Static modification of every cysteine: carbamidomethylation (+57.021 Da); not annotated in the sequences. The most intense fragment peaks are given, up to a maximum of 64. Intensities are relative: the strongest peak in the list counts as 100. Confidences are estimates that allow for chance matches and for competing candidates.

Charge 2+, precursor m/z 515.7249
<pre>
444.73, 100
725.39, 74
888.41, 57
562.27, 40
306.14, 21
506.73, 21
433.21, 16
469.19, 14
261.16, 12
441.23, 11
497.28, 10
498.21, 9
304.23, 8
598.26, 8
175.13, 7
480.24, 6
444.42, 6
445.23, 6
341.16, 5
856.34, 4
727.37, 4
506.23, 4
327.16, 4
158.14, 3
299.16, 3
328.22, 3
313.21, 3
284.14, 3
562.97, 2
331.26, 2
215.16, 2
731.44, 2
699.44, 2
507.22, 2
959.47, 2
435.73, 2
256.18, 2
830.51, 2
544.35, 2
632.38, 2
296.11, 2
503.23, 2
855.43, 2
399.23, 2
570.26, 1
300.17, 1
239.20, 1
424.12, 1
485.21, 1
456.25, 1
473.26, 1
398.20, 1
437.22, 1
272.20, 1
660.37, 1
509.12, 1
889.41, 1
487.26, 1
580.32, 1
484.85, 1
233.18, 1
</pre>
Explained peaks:
175.13 y1
304.23 y2
433.21 y3
562.27 y4
725.39 y5
888.41 y6
444.73 y6²⁺
480.24 y7²⁺
306.14 b3
469.19 b4
598.26 b5
727.37 b6
856.34 b7
158.14 y1-NH3
441.23 a4
506.73 prec-H2O²⁺
889.41 y6 isotope
Interpretation: AAYYEEER
Match confidence: 99%
Molecular formula: C45H63N11O17 | Theoretical neutral mass: 1029.4403 Da | Share of listed intensity explained: 77% | Bond coverage: 7 of 7 | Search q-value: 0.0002 | Precursor neutral mass: 1029.435 Da | Stretches of unproven order: none

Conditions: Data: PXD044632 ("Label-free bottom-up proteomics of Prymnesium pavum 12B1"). The sample derives from Prymnesium parvum. Sample conditions: strain: 12B1; material: lyophilized cell pellet; extract: tryptic peptides (urea/SDS lysate). Enzyme used for proteolysis: trypsin. How were the spectra acquired? On Orbitrap Fusion, using CID. Fragment m/z values are accurate only to about 0.5.